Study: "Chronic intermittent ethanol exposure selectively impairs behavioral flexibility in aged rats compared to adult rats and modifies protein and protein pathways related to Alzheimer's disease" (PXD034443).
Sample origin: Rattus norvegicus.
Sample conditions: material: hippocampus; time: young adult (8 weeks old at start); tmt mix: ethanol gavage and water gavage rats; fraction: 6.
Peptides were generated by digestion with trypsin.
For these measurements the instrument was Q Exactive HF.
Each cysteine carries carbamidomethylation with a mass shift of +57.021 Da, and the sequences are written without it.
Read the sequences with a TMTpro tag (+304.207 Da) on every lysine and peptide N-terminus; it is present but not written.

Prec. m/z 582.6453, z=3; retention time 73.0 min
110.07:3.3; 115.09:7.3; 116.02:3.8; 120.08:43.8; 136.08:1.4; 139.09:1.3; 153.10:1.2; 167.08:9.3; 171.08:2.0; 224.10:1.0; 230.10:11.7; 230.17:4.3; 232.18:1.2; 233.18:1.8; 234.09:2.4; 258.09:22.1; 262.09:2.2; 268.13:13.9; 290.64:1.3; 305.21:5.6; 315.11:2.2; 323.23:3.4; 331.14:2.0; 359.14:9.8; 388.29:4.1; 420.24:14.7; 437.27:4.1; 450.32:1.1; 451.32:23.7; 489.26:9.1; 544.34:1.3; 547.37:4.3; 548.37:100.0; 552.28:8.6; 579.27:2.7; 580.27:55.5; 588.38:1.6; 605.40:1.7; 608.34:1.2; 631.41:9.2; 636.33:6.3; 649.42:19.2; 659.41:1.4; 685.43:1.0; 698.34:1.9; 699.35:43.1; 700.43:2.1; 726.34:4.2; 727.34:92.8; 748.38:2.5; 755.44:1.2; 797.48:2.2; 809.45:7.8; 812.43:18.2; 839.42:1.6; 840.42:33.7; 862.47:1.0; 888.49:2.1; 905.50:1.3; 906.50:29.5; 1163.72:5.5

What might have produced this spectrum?
DCFIPCTPK, very high

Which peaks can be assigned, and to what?
120.08 imm F; 230.10 int PC-CO; 234.09 int CT-CO; 258.09 int PC; 262.09 int CT; 305.21 intact tag; 359.14 int PCT; 420.24 b1; 451.32 y1; 548.37 y2; 552.28 a2; 580.27 b2; 631.41 y3-H2O; 649.42 y3; 699.35 a3; 727.34 b3; 809.45 y4; 812.43 a4; 840.42 b4; 888.49 y5-H2O; 906.50 y5

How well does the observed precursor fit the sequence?
Taking 582.6452 as the calculated m/z, the error equals +0.2 ppm.

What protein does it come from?
C-1-tetrahydrofolate synthase, cytoplasmic (Mthfd1, P27653), residues 142 to 150.

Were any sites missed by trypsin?
None.

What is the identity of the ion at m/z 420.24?
That peak, m/z 420.24, is b1: the first residue (D), charge 1+.